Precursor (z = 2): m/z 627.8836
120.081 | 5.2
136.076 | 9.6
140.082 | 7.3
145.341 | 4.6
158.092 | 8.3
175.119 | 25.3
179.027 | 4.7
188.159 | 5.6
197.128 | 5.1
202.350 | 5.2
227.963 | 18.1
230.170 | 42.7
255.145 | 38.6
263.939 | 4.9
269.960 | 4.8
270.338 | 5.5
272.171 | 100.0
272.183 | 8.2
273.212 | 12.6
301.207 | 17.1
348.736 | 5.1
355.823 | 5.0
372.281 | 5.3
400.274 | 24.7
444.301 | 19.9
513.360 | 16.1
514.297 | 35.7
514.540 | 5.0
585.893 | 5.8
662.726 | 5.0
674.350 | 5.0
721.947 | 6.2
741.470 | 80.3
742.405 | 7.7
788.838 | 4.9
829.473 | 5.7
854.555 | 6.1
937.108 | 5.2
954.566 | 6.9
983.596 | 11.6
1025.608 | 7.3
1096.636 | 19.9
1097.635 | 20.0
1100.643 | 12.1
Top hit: [TMT6plex]-AVLIDLEPR, probability 0.50; or [TMT6plex]-AVLLDLEPR, probability 0.50
Leucine and isoleucine cannot be told apart here.
Measured neutral mass: 1253.753 Da
Marked peaks, assuming the first:
158.092 → y1-NH3
175.119 → y1
230.170 → cleaved tag
255.145 → y2-NH3
272.171 → y2
273.212 → a1
301.207 → b1
372.281 → a2
400.274 → b2
513.360 → b3
514.297 → y4
741.470 → b5
742.405 → y6
854.555 → b6
954.566 → y8
983.596 → b7

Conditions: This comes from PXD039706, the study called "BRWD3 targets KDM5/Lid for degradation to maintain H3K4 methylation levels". Sample source (organism): Drosophila melanogaster. Experimental condition: material: embryos; time: 18-24 h after egg laying; extract: anti-HA immunoprecipitation; mixed conditions: BRWD3-HA IP and Oregon-R control IP, 3 replicates each. Digestion of the proteins employed trypsin. The mass spectrometer used was Orbitrap Fusion, with HCD as the fragmentation method.